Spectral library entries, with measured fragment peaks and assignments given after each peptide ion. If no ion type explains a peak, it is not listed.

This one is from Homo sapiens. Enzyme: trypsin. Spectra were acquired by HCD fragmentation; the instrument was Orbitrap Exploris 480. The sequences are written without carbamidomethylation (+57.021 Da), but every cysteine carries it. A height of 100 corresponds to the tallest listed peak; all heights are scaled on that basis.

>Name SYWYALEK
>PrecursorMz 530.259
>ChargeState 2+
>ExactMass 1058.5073
Mass | Int. | ion
:--- | :--- | :---
223.107 | 100.0 | a_2
809.417 | 63.7 | y_6
623.337 | 38.5 | y_5
159.091 | 37.9 | W immonium
147.112 | 31.7 | y_1
136.075 | 28.9 | Y immonium
460.269 | 24.7 | y_4
129.102 | 23.0 | y_1-H2O
130.086 | 14.7 | y_1-NH3
235.109 | 13.0 | int. YA
322.155 | 10.6 | int. YW-CO
389.237 | 10.2 | y_3
421.189 | 10.2 | int. WYA
251.102 | 8.9 | b_2
276.155 | 8.8 | y_2
396.697 | 8.4 | y_6-NH3(2+)
258.142 | 7.2 | y_2-H2O
350.150 | 5.4 | int. YW
$$$$
Reliability: 0.99

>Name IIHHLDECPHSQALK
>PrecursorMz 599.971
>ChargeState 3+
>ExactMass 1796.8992
Mass | Int. | ion
:--- | :--- | :---
524.582 | 100.0 | y_13(3+)
717.840 | 64.7 | y_12(2+)
110.071 | 51.4 | H immonium
769.859 | 35.1 | b_13(2+)
364.233 | 35.1 | b_3
147.112 | 32.7 | y_1
786.369 | 32.3 | y_13(2+)
780.434 | 29.9 | y_7
129.102 | 27.0 | y_1-H2O
649.310 | 25.5 | y_11(2+)
199.180 | 25.3 | a_2
130.086 | 20.5 | y_1-NH3
546.323 | 18.9 | y_5
251.149 | 17.4 | b_4(2+)
478.895 | 16.7 | y_12(3+)
562.275 | 15.1 | y_14(3+)
275.123 | 14.7 | int. HH
390.720 | 14.4 | y_7(2+)
1184.531 | 14.2 | y_10
734.343 | 12.6 | b_12(2+)
683.381 | 12.0 | y_6
501.291 | 10.4 | b_4
826.402 | 9.7 | b_14(2+)
535.257 | 8.8 | y_9(2+)
729.403 | 8.8 | b_6
1297.606 | 8.1 | y_11
133.042 | 7.4 | C(cam) immonium
592.769 | 7.3 | y_10(2+)
725.333 | 7.0 | b_12-H2O(2+)
1018.476 | 6.9 | b_8
858.446 | 6.9 | b_7
260.195 | 6.5 | y_2
346.222 | 5.9 | b_3-H2O
473.297 | 5.8 | a_4
503.234 | 5.7 | int. HHLD
227.173 | 5.2 | b_2
470.733 | 4.9 | y_8(2+)
509.743 | 4.8 | b_8(2+)
614.378 | 4.6 | b_5
940.467 | 4.6 | y_8
342.195 | 4.5 | y_6(2+)
331.233 | 4.3 | y_3
708.835 | 4.0 | y_12-H2O(2+)
1069.503 | 4.0 | y_9
247.129 | 3.6 | int. HH-CO
$$$$
Reliability: 0.99

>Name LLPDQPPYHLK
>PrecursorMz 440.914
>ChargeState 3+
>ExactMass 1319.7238
Mass | Int. | ion
:--- | :--- | :---
754.421 | 100.0 | y_6
199.180 | 97.9 | a_2
341.143 | 46.2 | int. PDQ
365.527 | 28.5 | y_9(3+)
547.787 | 28.3 | y_9(2+)
657.373 | 28.3 | y_5
997.502 | 26.4 | y_8
227.175 | 25.1 | b_2
136.076 | 19.0 | Y immonium
865.456 | 16.4 | y_7-NH3
433.234 | 15.5 | y_7-NH3(2+)
110.071 | 14.8 | H immonium
397.254 | 10.4 | y_3
147.113 | 10.0 | y_1
129.102 | 9.2 | y_1-H2O
260.197 | 7.5 | y_2
560.320 | 7.3 | y_4
539.274 | 5.9 | y_9-NH3(2+)
398.183 | 5.2 | int. PYH
130.087 | 5.1 | y_1-NH3
$$$$
Reliability: 0.99